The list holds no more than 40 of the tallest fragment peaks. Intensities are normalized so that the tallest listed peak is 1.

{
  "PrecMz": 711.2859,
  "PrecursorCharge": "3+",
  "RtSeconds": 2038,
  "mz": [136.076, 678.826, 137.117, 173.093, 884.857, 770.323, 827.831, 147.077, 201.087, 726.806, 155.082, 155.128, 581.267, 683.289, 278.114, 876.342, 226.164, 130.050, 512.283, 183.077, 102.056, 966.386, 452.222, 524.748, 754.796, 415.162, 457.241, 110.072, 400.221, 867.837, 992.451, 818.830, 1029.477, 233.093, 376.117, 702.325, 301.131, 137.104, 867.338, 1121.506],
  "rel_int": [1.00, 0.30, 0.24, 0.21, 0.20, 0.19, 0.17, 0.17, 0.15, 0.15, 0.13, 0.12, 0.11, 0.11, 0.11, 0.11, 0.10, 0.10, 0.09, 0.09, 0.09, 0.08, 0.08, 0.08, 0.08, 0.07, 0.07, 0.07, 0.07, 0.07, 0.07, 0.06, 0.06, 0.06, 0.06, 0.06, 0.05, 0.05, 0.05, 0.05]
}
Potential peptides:
1. EAYNDSSDEESSSHHGPGVQ (99%)
Modified residues: none | Molecular formula: C85H122N26O39 | Monoisotopic mass: 2130.8362 Da | Precursor mass error: -0.2 ppm | Explained intensity: 66% | Backbone bonds with an ion: 11 of 19 | Species: Homo sapiens | Observed mass: 2130.836 Da
Peak annotations: 102.056 a1; 110.072 imm. H; 130.050 y1-17; 136.076 imm. Y; 147.077 y1; 155.082 int GP; 173.093 a2; 183.077 b2-18; 201.087 b2; 278.114 int YN; 400.221 y4; 457.241 y5; 683.289 y13^2+; 726.806 y14^2+; 770.323 y15^2+; 818.830 y16-18^2+; 827.831 y16^2+; 876.342 y17-17^2+; 884.857 y17^2+; 966.386 y18^2+; 992.451 y10; 1121.506 y11

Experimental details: Origin (species): Homo sapiens. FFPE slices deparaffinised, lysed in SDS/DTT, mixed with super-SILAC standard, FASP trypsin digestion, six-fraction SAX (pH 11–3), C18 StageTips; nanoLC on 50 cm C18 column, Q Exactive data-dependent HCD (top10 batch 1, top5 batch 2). The fragments were produced by HCD.